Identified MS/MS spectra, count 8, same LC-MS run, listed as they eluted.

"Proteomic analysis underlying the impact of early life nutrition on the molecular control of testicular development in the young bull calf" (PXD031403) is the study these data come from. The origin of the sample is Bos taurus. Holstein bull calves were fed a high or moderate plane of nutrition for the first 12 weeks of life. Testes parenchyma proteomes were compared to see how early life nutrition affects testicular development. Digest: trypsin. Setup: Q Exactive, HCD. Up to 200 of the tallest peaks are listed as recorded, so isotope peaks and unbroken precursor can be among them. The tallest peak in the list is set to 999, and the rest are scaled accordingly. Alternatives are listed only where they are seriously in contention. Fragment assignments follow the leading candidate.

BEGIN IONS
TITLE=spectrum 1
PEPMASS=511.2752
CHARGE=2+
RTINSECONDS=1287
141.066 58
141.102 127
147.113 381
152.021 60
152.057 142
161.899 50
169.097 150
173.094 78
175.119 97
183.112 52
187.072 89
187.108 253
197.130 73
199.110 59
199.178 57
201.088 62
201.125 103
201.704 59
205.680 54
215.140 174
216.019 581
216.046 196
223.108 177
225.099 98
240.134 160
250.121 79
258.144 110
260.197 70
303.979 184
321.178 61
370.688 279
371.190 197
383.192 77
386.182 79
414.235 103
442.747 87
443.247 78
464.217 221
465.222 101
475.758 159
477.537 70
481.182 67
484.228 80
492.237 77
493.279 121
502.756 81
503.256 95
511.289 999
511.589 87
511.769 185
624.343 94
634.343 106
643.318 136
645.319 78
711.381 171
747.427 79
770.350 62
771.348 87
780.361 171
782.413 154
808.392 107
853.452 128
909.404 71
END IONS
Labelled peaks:
y1 +R	175.12
y6	624.34
y7 +S	711.38
y8 +A	782.41
y9 +A	853.45
y10²⁺ +P	475.76
b2 +AP	169.10
b3 +A	240.13
y8-NH3²⁺	383.19
a2	141.10
p-NH3²⁺	502.76
p-NH3²⁺ isotope	503.26
Best hit: APAASGPTPPR - 99%
Explained intensity: 17%
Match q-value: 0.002
Neutral mass: 1020.536 Da
Order not fixed by the main ion series: G6-P10

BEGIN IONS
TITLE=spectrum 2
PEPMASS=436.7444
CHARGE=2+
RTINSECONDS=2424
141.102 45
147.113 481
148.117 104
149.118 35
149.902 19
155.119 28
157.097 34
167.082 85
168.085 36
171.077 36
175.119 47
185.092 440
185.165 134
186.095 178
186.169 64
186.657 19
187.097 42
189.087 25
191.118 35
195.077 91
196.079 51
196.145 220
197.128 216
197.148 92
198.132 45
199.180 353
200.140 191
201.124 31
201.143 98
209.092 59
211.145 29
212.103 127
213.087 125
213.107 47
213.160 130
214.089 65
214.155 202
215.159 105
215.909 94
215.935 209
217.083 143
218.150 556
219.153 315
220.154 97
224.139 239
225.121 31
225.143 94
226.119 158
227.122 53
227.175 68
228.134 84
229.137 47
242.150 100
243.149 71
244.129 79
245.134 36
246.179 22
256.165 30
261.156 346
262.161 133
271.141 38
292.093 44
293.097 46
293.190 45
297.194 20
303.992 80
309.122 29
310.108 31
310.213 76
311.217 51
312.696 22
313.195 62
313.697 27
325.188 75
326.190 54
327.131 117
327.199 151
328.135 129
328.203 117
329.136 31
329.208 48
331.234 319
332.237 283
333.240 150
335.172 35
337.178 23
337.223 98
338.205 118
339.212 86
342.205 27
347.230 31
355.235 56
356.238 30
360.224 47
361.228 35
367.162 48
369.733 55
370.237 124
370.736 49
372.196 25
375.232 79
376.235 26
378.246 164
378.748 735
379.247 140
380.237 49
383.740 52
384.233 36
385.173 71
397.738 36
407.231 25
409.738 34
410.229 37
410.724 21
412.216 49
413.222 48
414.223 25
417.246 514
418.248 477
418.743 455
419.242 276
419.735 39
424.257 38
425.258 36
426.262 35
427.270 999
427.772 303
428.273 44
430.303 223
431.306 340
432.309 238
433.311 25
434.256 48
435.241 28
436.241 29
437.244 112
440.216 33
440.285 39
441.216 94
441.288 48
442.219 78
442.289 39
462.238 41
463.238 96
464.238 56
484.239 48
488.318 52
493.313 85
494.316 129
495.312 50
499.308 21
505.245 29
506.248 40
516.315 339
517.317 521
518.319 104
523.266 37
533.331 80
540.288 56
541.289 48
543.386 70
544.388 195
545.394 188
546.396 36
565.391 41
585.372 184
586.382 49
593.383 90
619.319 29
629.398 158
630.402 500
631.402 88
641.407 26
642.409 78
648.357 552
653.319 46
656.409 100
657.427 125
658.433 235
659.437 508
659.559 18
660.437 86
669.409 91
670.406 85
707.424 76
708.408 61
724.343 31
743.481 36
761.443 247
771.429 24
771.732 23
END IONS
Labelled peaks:
y1 +R	175.12
y3 +SI	375.23
y4 +L	488.32
y5 +P	585.37
y5²⁺	293.19
y6 +A	656.41
y7 +D	771.43
b2 +TD	217.08
b4 +AP	385.17
b4-H2O	367.16
a2	189.09
y3 isotope	376.24
Best hit: TDAPLSIR - 90%
Explained intensity: 4%
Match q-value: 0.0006
Neutral mass: 871.474 Da
Order not fixed by the main ion series: S6-I7
Probable co-eluting peptide: DPNIVIAK, 2+, precursor 435.26. Ions: y1 147.11, b2 213.09, y2 218.15, b3 327.13, y3 331.23, y4 430.30, b4 440.22, y5 543.39, y6 657.43

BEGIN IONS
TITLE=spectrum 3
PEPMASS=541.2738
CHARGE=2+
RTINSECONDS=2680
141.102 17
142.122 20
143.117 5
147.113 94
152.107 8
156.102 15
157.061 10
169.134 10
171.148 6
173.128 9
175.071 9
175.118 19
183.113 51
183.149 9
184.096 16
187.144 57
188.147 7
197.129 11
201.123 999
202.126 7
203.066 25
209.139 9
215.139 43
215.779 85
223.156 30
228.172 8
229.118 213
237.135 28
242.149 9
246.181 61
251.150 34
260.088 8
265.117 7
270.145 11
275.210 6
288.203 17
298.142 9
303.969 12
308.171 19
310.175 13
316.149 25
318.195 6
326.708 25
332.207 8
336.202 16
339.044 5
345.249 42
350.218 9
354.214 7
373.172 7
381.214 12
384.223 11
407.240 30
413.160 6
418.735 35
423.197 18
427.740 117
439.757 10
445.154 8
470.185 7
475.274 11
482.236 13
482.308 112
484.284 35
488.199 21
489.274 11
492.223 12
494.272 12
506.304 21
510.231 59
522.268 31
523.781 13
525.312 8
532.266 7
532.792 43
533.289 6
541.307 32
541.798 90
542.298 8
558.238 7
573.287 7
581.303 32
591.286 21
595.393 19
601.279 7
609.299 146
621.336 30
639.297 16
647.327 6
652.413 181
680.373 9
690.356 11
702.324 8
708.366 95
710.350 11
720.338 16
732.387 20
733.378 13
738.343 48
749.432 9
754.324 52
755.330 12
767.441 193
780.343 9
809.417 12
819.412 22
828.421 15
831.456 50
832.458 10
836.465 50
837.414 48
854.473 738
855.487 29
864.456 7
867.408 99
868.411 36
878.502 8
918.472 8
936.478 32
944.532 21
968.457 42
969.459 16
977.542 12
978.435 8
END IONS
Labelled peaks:
y1 +K	147.11
y2 +Y	310.18
y3 +A	381.21
y5 +EE	639.30
y6 +D	754.32
y7 +L	867.41
y8 +T	968.46
b2 +LT	215.14
b2-H2O	197.13
a2	187.14
p-H2O²⁺	532.27
a2 isotope	188.15
y6 isotope	755.33
y7 isotope	868.41
y8 isotope	969.46
Best hit: LTLDEEAYK - 90%
Explained intensity: 10%
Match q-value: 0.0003
Neutral mass: 1080.533 Da
Order not fixed by the main ion series: none
Probable co-eluting peptide: DLSDGIHVVK, 2+, precursor 541.80. Ions: b2 229.12, y2 246.18, b3 316.15, y3 345.25, y4 482.31, b5 488.20, y5 595.39, b6 601.28, y6 652.41, b7 738.34, y7 767.44, b8 837.41, y8 854.47, b9 936.48

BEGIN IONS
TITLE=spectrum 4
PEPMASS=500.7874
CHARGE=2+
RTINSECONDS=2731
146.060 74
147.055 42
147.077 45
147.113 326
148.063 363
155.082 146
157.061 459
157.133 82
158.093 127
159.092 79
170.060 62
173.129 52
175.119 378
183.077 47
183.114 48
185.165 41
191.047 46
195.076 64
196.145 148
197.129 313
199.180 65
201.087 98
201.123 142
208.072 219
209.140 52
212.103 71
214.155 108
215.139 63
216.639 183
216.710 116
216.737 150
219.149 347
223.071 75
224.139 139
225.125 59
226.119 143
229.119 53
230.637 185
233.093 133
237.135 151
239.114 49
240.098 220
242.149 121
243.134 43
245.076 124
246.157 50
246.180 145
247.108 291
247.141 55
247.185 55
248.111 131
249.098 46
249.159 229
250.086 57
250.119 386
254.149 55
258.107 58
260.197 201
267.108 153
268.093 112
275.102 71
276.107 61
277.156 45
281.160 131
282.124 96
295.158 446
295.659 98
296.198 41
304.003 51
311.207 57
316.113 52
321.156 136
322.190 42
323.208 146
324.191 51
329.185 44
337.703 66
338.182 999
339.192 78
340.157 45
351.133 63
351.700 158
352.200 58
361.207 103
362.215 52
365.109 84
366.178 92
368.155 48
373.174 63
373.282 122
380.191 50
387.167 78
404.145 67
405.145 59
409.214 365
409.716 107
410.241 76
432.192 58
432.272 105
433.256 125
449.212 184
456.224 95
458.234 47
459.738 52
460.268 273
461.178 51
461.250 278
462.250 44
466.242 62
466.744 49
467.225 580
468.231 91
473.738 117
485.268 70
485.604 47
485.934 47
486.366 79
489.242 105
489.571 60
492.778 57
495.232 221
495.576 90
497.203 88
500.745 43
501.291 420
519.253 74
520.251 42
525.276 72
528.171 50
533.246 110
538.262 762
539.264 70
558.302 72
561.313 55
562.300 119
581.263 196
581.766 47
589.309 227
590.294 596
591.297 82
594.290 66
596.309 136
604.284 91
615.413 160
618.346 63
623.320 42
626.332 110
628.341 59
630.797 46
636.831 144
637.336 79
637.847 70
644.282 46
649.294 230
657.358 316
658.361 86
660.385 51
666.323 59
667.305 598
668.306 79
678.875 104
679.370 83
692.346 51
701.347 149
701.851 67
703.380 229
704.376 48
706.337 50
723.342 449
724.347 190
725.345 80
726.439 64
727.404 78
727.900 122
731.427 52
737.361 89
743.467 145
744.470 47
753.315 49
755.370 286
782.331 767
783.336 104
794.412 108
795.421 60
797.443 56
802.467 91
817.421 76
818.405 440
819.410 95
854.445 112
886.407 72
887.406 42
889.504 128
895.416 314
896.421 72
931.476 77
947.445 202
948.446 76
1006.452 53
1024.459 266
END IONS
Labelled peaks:
y1 +K	147.11
y2 +L	260.20
y3 +L	373.28
y4 +L	486.37
y5 +E	615.41
y6 +Q	743.47
b2 +EQ	258.11
y6-NH3	726.44
b2-H2O	240.10
b3-H2O	368.16
b4-H2O	497.20
y6 isotope	744.47
Best hit: EQQELLLK - 90%
Explained intensity: 6%
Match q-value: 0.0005
Neutral mass: 999.560 Da
Order not fixed by the main ion series: E1-Q2
Probable co-eluting peptide: QLVHELDEAEYR, 3+, precursor 501.25. Ions: y1 175.12, b2 242.15, y2 338.18, y3 467.23, y4 538.26, y5 667.31, y6 782.33, y7 895.42, y8 1024.46

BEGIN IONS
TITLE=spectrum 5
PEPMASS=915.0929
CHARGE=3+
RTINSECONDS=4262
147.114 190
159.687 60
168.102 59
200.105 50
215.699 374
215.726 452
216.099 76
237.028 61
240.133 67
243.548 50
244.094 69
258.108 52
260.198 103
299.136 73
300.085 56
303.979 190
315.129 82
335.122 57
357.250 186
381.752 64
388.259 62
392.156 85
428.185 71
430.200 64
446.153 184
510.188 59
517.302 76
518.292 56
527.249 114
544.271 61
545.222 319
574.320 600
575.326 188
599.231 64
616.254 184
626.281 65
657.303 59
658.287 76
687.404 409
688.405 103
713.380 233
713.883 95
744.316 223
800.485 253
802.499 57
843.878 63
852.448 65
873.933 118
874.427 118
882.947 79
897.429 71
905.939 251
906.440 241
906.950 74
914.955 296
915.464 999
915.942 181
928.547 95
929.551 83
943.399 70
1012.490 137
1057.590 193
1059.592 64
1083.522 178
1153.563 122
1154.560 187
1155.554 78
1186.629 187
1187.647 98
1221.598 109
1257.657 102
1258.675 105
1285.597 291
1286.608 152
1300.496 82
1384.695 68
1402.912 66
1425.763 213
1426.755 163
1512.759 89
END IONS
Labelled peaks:
y1 +K	147.11
y2 +I	260.20
y3 +Q	388.26
y4 +E	517.30
y5 +G	574.32
y6 +L	687.40
y7 +L	800.49
y8 +Q	928.55
y9 +E	1057.59
y10 +E	1186.63
y11 +A	1257.66
y13 +PA	1425.76
y13²⁺	713.38
b4	446.15
b5 +V	545.22
b6 +A	616.25
b7 +Q	744.32
y17-NH3²⁺	905.94
b3-H2O	300.09
b6-NH3	599.23
b13-H2O	1300.50
int(AQ)	200.11
int(DQ-CO)	216.10
int(PAA)	240.13
int(DQ)	244.09
int(EQ)	258.11
int(GEQ)	315.13
int(PAAEEQ)	626.28
y5 isotope	575.33
y6 isotope	688.41
y13²⁺ isotope	713.88
y17-NH3²⁺ isotope	906.44
y8 isotope	929.55
y13 isotope	1426.76
Best hit: DSDQVAQGDGEESPAAEEQLLGEQIK - 99%
Explained intensity: 47%
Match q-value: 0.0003
Neutral mass: 2742.257 Da
Order not fixed by the main ion series: D1-Q4, G8-S13, P14-A15

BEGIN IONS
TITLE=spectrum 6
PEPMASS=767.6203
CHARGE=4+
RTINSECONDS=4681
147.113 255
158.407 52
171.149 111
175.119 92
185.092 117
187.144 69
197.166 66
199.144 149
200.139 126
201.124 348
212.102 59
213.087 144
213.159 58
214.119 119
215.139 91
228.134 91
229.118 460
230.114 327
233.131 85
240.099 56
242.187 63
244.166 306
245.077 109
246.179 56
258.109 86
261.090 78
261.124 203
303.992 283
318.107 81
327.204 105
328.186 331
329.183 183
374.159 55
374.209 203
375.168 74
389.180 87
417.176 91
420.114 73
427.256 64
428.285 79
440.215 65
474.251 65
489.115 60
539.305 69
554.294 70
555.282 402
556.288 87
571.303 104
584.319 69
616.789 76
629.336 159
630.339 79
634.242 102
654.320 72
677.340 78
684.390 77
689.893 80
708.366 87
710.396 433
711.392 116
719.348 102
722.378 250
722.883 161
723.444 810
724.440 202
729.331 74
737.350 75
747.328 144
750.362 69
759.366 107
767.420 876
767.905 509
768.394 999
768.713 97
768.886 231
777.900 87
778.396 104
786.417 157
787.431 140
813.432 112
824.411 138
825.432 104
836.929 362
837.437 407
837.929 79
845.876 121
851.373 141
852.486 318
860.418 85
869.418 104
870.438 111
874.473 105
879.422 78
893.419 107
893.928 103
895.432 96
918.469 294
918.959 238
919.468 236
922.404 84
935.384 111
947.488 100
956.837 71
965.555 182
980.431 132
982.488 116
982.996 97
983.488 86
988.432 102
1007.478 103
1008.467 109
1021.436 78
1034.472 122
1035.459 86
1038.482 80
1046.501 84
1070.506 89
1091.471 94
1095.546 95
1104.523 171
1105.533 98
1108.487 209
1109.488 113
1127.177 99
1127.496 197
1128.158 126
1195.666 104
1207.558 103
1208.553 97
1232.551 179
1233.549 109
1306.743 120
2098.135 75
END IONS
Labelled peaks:
y1 +R	175.12
y7	710.40
y11²⁺	629.34
y12²⁺ +W	722.38
y13²⁺ +Q	786.42
y14²⁺ +T	836.93
y15²⁺ +Y	918.47
y16²⁺ +Q	982.49
y18²⁺ +DE	1104.52
y22³⁺	869.42
b2 +IT	215.14
b3 +C[Carbamidomethyl]	375.17
b6 +SGD	634.24
b7 +L	747.33
b8 +L	860.42
b11 +DEQ	1232.55
y13-NH3²⁺	777.90
y17-NH3²⁺	1038.48
b7-H2O	729.33
a2	187.14
int(C[Carbamidomethyl]SGD)	420.11
y12²⁺ isotope	722.88
y13-NH3²⁺ isotope	778.40
y14²⁺ isotope	837.44
y16²⁺ isotope	983.00
b11 isotope	1233.55
Best hit: ITC[Carbamidomethyl]SGDLLDEQYTQWYQQKPGQGPVR - 99%
Explained intensity: 20%
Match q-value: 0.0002
Neutral mass: 3066.452 Da
Order not fixed by the main ion series: I1-T2, G5-D6, D9-E10, Y16-K19, P20-V25

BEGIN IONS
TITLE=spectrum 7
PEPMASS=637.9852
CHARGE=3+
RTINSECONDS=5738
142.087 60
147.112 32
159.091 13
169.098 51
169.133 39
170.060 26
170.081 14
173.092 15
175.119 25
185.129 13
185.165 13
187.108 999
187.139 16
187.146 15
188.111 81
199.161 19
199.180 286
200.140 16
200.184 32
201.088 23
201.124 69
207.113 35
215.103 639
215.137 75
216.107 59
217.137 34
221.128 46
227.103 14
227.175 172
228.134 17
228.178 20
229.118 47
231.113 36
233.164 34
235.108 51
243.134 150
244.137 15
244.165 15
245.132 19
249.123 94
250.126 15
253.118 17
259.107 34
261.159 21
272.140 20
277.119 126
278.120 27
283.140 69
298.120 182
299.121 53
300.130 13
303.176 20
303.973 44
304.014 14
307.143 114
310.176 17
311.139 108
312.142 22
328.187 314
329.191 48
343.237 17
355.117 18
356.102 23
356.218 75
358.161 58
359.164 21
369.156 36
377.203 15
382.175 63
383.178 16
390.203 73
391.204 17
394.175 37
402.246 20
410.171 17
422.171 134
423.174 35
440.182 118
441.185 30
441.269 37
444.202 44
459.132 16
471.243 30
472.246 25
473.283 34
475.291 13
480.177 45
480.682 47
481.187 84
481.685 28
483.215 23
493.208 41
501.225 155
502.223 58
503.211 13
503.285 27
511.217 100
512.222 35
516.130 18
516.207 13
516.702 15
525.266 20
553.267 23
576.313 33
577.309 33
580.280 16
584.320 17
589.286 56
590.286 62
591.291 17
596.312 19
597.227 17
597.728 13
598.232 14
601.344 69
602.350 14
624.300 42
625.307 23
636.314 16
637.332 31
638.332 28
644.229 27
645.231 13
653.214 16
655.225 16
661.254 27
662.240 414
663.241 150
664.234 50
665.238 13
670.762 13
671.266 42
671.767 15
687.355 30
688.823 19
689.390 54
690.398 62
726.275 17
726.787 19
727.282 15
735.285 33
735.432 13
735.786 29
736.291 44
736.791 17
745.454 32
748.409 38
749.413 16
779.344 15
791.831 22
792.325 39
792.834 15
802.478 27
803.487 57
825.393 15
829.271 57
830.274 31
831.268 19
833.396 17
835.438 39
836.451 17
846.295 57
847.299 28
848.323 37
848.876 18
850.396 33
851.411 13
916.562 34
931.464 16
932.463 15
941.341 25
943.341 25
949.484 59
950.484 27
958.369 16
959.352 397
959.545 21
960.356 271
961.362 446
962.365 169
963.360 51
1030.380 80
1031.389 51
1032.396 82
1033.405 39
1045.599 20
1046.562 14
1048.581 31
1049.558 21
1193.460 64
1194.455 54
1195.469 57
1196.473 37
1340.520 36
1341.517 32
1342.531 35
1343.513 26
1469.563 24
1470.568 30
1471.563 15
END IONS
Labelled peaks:
y1 +R	175.12
y2 +Q	303.18
y3 +V	402.25
y4 +A	473.28
y5 +Q	601.34
y6 +F	748.41
y7 +S	835.44
y8 +N	949.48
b2 +LM	245.13
b7	779.34
y5-NH3	584.32
a2	217.14
y5 isotope	602.35
y6 isotope	749.41
y8 isotope	950.48
Best hit: LMNDFSAALNSFQAVQR - 90%
Explained intensity: 4%
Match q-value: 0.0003
Neutral mass: 1910.934 Da
Order not fixed by the main ion series: L1-M2, N3-A7, A8-L9
Probable co-eluting peptide: DLELLIQTATR, 2+, precursor 636.86. Ions: b2 229.12, b3 358.16, b4 471.24, y5 576.31, y6 689.39, y7 802.48

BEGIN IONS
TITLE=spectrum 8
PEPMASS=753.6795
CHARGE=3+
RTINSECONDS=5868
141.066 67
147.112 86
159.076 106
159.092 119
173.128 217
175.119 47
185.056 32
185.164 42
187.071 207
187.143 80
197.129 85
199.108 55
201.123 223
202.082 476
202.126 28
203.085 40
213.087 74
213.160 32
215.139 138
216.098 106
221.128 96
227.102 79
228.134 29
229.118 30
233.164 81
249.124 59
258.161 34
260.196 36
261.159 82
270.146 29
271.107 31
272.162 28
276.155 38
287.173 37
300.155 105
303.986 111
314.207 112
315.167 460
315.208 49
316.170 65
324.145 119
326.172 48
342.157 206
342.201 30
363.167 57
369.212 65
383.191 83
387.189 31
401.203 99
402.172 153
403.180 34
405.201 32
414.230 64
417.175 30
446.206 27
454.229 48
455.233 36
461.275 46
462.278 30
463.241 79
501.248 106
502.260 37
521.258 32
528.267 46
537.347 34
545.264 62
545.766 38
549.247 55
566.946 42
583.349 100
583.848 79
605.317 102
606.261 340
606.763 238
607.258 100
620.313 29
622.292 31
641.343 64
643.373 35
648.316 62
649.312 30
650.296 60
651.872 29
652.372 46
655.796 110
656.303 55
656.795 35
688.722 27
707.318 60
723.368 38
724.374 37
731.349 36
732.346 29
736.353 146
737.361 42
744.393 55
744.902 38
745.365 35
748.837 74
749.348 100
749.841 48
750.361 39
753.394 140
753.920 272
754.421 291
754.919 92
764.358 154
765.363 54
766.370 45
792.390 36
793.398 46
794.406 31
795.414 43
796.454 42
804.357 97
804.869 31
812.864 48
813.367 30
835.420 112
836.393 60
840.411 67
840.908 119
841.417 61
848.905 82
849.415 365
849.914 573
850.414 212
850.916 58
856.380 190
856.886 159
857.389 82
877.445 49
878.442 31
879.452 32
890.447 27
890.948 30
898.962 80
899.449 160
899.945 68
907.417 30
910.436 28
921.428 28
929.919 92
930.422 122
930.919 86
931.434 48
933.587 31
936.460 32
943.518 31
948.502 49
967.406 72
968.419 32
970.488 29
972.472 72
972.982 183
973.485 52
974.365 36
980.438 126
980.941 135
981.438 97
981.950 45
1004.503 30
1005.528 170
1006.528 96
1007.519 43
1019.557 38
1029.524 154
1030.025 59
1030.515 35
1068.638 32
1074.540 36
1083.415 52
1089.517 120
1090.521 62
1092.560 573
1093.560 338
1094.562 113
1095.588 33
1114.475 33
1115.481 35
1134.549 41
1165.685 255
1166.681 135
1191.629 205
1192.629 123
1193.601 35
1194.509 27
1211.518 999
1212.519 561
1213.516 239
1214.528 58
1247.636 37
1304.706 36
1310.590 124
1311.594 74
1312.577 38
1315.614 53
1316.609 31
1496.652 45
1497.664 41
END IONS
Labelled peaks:
y1 +K	147.11
y3 +C[Carbamidomethyl]R	463.24
y5 +ED	707.32
y9	1211.52
y9²⁺	606.26
y10 +V	1310.59
y10²⁺	655.80
y11 +W	1496.65
y11²⁺	748.84
y12²⁺ +Q	812.86
y13²⁺ +S	856.38
y14²⁺ +F	929.92
y15²⁺ +T	980.44
b2 +GE	187.07
b3 +I	300.16
b4 +T	401.20
y12-NH3²⁺	804.36
b4-H2O	383.19
a2	159.08
a3	272.16
int(FSQ)	363.17
int(SQWV)	501.25
int(FSQW)	549.25
W immonium	159.09
y9²⁺ isotope	606.76
y10²⁺ isotope	656.30
y12²⁺ isotope	813.37
y13²⁺ isotope	856.89
y13²⁺ 2nd isotope	857.39
y14²⁺ isotope	930.42
y14²⁺ 2nd isotope	930.92
y15²⁺ isotope	980.94
y15²⁺ 2nd isotope	981.44
y9 isotope	1212.52
y9 2nd isotope	1213.52
y9 3rd isotope	1214.53
y10 isotope	1311.59
y11 isotope	1497.66
Best hit: GEITFSQWVPFMEEDC[Carbamidomethyl]RK - 99%
Explained intensity: 29%
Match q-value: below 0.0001
Neutral mass: 2258.017 Da
Order not fixed by the main ion series: G1-E2, P10-E13, E14-D15, C16-R17